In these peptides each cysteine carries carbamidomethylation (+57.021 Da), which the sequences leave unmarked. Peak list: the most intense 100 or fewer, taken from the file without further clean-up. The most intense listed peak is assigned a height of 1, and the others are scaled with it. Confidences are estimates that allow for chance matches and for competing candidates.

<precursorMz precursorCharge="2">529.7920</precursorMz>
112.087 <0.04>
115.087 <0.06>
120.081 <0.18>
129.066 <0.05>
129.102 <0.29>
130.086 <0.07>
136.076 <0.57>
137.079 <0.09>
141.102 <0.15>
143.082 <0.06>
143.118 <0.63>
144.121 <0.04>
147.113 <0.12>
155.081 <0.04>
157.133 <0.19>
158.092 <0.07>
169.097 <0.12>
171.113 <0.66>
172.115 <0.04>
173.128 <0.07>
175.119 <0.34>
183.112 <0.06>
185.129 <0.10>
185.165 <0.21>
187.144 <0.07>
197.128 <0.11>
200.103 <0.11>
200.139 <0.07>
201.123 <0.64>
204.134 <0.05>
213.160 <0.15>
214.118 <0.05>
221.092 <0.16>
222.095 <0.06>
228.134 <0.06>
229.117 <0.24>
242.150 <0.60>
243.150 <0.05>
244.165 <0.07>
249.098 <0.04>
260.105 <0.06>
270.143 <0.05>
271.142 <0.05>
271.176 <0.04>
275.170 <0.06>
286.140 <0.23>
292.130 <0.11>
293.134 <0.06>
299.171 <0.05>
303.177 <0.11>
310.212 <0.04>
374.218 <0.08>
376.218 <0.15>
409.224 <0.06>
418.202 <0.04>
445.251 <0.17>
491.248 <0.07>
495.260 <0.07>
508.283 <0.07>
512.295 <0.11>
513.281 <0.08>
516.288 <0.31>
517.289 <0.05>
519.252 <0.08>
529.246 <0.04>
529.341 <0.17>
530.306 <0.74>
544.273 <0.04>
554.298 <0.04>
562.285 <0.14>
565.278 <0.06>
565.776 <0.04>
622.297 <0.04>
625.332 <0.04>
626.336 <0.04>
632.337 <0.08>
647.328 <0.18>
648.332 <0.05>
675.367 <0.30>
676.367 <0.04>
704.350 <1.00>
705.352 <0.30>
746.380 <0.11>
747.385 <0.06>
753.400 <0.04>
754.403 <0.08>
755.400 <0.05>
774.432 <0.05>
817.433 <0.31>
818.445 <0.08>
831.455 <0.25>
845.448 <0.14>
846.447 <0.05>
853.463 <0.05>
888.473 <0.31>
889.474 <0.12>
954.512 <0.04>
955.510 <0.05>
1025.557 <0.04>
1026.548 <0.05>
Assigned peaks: imm R-17 at 112.087; a(2) at 143.118; a(2) iso1 at 144.121; y(1)-17 at 158.092; b(2) at 171.113; b(2) iso1 at 172.115; y(1) at 175.119; int. AAG at 200.103; int. AAA at 214.118; b(3) at 242.150; b(3) iso1 at 243.150; int. GMA at 260.105; int. AAAG at 271.142; y(3) at 303.177; y(4) at 374.218; y(9)^2 at 409.224; y(5) at 445.251; y(6) at 516.288; y(6) iso1 at 517.289; y(7) at 647.328; y(7) iso1 at 648.332; y(8) at 704.350; y(8) iso1 at 705.352; y(9) at 817.433; y(10) at 888.473; y(10) iso1 at 889.474
Rank 1: GIALGMAAAGAR
Assignment confidence: 0.99
Could also be: none found
Modified residues: none
Elemental formula: C44H79N15O13S
Theoretical neutral mass: 1057.5702 Da
Precursor error: -0.8 ppm
Share of listed intensity explained: 41%
Bond coverage: 9 of 11
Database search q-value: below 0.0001
Protein: Short-chain dehydrogenase (Rmet_3902, Q1LGF6)
Residues: 68-79
Order not shown by the fragments: G1-I2, G10-A11
Likely also present: DLGVLADTGAK, charge 2, m/z 530.29; its peaks: y(1) at 147.113; b(2) at 229.117; y(3) at 275.170; b(3) at 286.140; y(4) at 376.218; y(5) at 491.248; y(6) at 562.285; y(7) at 675.367; y(8) at 774.432; y(9) at 831.455

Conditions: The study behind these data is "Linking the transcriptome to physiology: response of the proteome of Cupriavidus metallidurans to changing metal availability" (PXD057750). The sample material stems from Cupriavidus metallidurans CH34. Sample conditions: medium: Tris-buffered mineral salt medium with sodium gluconate. The digest was prepared with trypsin. Measured on Orbitrap Exploris 480 (HCD).